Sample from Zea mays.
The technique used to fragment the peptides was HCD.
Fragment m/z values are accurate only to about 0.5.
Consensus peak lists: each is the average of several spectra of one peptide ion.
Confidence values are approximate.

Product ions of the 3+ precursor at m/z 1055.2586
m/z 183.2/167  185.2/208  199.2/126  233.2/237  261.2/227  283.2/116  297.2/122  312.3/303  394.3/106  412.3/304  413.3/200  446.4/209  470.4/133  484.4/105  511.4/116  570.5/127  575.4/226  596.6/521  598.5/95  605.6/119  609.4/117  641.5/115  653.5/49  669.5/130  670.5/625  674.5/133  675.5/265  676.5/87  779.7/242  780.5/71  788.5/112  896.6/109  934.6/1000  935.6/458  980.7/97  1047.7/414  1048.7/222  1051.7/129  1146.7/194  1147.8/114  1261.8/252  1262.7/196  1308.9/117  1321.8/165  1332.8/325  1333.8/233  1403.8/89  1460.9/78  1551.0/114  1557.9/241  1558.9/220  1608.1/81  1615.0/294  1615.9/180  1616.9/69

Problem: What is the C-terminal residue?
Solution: Lysine, symbol K.

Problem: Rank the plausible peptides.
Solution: LVVVTAKPTAASAVGLAGPGAADVLPYVEADLK
Confidence in the match: 0.99

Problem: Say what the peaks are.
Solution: 446.4 y4, 575.4 y5, 674.5 y6, 934.6 y8, 1047.7 y9, 1146.7 y10, 1261.8 y11, 1332.8 y12, 1403.8 y13, 1460.9 y14, 1557.9 y15, 779.7 y15++, 1615.0 y16, 312.3 b3, 980.7 b10, 1051.7 b11, 605.6 b13++, 1308.9 b14, 596.6 b13-H2O++, 185.2 a2, 935.6 y8 isotope, 1048.7 y9 isotope, 1147.8 y10 isotope, 1262.7 y11 isotope, 1333.8 y12 isotope, 1558.9 y15 isotope, 1615.9 y16 isotope